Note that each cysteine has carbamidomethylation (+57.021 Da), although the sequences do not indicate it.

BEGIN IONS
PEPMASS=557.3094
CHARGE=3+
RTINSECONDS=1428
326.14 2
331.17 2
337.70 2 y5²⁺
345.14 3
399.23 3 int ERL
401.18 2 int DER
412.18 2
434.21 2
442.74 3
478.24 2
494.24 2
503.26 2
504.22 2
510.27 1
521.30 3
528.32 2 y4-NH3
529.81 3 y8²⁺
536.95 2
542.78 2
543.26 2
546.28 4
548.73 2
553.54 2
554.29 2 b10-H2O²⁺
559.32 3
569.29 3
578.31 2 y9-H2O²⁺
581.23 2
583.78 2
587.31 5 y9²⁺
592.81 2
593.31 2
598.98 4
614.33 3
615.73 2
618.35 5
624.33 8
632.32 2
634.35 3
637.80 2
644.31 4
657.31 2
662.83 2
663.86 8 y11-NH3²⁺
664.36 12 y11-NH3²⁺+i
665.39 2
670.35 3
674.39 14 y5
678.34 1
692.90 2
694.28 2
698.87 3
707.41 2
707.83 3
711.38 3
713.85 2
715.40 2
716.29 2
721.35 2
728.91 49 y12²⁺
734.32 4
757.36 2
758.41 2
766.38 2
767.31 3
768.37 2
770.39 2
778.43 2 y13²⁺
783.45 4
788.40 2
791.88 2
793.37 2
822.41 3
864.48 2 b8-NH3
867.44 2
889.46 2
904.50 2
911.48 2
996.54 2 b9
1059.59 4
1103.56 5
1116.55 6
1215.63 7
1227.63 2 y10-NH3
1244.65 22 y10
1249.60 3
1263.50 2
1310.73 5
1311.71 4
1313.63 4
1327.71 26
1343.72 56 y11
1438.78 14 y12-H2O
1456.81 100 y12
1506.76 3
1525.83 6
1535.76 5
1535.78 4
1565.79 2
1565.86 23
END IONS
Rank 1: NVIVADRIDERLEK - secure, 99%
Precursor mass error: -5.7 ppm; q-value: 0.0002; Source protein: Starvation-sensing protein RspB (rspB, P38105); Position in protein: 188-201; Observed mass: 1668.906 Da; Order taken from the database: R7-D9, E10-K14

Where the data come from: Organisms in this study: Saccharomyces cerevisiae and Escherichia coli str. K-12 substr. W3110. Experimental condition: extract: newly synthesised protein eluate (amino acid-blocked streptavidin beads). Protein cleavage by trypsin. Acquired on Bruker Daltonics timsTOF series.